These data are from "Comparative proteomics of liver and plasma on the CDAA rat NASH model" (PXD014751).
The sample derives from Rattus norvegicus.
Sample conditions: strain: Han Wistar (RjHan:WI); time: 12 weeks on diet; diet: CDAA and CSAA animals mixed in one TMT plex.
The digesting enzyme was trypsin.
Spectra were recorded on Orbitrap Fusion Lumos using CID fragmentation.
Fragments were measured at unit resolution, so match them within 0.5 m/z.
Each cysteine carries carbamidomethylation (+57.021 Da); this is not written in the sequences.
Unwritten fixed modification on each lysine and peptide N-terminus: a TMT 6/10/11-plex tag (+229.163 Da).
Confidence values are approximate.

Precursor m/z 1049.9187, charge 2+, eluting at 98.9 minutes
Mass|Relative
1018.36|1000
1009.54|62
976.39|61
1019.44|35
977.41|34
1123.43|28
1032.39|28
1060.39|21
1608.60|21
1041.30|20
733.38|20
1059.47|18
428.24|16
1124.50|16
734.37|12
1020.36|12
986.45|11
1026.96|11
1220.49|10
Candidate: M[Oxidation]DEEEEDNEGGEWER - 0.60; or something unlisted - 0.40
Neutral mass: 2097.823 Da
Peak labels: 976.39 y8 | 977.41 y8 iso1 | 1123.43 b7 | 733.38 y6 | 1124.50 b7 iso1 | 734.37 y6 iso1